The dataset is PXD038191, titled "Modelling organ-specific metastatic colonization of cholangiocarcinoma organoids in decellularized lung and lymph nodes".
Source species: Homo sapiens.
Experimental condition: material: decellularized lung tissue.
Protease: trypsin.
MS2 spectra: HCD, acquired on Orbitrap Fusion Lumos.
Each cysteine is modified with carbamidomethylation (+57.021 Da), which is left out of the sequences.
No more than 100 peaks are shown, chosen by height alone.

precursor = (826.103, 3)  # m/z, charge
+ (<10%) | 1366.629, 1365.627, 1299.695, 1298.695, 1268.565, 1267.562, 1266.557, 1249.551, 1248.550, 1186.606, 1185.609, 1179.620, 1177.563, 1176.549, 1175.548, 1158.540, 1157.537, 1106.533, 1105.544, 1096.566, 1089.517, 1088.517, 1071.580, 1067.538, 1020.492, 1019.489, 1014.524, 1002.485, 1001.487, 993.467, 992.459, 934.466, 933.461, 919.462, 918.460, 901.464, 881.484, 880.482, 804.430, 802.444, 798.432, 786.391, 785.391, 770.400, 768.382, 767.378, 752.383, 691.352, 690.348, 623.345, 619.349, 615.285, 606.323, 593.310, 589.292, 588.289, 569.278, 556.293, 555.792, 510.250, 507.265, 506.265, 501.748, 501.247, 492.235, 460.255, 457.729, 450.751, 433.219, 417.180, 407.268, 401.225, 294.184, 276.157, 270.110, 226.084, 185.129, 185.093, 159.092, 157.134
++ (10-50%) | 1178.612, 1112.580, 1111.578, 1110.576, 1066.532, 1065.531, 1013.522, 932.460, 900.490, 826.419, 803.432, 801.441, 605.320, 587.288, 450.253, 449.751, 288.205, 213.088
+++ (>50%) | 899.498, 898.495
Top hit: AITPPHPASQANIIFDITEGN[Deamidated]LR [secure, 98%]
Mods: deamidation on N21
Chemical formula: C110H174N30O35
Monoisotopic mass: 2475.2758 Da
Intensity explained: 17%
Backbone bonds with an ion: 10 of 22
Protein: Fibulin-1 (FBLN1, P23142)
Protein's organism: Homo sapiens
Residues the ladder does not order: A1-I2, T3-N12, G20-N21, L22-R23
Fragment annotation:
1065.531,y9
288.205,y2
1066.532,y9 isotope
1178.612,y10
803.432,y7
918.460,y8
690.348,y6
1185.609,b12
1179.620,y10 isotope
157.134,a2
1186.606,b12 isotope
919.462,y8 isotope
1298.695,b13
589.292,y5
185.129,b2
804.430,y7 isotope
460.255,y4
691.352,y6 isotope
1067.538,y9 2nd isotope
593.310,b12++
1299.695,b13 isotope